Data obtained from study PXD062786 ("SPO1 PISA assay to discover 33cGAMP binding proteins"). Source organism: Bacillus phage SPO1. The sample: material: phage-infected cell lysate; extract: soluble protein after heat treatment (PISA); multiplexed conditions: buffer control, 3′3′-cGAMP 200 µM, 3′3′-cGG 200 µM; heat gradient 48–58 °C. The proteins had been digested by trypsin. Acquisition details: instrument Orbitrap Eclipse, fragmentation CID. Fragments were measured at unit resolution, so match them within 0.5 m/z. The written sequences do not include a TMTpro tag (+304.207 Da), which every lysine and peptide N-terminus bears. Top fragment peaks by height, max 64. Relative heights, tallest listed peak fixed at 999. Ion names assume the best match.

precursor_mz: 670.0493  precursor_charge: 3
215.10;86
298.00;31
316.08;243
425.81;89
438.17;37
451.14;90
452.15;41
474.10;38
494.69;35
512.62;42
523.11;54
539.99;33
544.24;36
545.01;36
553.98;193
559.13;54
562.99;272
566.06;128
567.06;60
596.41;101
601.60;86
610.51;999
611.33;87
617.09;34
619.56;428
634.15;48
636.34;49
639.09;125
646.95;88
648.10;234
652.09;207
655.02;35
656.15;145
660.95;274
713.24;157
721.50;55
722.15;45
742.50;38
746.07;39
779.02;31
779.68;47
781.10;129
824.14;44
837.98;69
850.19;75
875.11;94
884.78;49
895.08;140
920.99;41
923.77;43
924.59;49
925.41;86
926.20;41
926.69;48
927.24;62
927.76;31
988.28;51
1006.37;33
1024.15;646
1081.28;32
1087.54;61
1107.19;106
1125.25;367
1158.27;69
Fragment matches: 451.14 is y1, 566.06 is y2, 713.24 is y3, 850.19 is y4, 425.81 is y4^2, 617.09 is b3, 875.11 is b5, 988.28 is b6, 494.69 is b6^2, 1087.54 is b7, 544.24 is b7^2, 648.10 is b9^2, 639.09 is b9-H2O^2
Best hit: QIAEEIVAHFDK [99%]
Mods: only the fixed ones | Molecular formula: C79[13C]14H148N18[15N]4O26 | Share of listed intensity explained: 17% | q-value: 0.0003